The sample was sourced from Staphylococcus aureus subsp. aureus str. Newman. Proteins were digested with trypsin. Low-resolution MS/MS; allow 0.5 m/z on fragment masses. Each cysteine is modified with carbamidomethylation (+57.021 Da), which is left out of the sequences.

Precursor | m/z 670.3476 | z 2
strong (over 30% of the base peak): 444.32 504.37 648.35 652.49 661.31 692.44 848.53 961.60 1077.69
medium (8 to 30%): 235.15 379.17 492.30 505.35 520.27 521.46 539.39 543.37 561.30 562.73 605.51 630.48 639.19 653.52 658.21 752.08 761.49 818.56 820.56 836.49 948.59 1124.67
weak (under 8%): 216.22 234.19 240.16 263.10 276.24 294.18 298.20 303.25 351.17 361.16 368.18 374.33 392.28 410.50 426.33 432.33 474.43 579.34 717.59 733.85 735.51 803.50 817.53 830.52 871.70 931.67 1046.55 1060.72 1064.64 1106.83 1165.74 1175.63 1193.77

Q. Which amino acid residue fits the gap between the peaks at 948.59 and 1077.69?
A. A difference of 129.10 is observed; it matches glutamate (E), residue mass 129.04.

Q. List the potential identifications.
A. YVEQQSTPIFK [99%]

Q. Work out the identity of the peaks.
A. 648.35 = b5, 504.37 = y4, 661.31 = prec-H2O(2+), 692.44 = y6, 1077.69 = y9, 820.56 = y7, 492.30 = a4, 948.59 = y8, 605.51 = y5, 539.39 = y9(2+), 520.27 = b4, 836.49 = b7, 235.15 = a2, 818.56 = b7-H2O, 630.48 = b5-H2O, 505.35 = y4 M+1, 1046.55 = b9, 1193.77 = b10, 294.18 = y2, 263.10 = b2, 392.28 = b3, 1175.63 = b10-H2O, 303.25 = y5(2+), 374.33 = b3-H2O, 803.50 = y7-NH3, 735.51 = b6, 1165.74 = a10, 276.24 = y2-H2O

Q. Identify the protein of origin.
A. Dynamin N-terminal domain-containing protein (NWMN_1351, A0A0H3KGG7), residues 457 to 467.

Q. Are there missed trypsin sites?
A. There are none.

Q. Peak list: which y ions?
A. y2, y4, y5, y6, y7, y8 and y9.

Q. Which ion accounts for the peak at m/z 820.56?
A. Peak m/z 820.56 -> y7: the last 7 residues (QSTPIFK), charge 1+.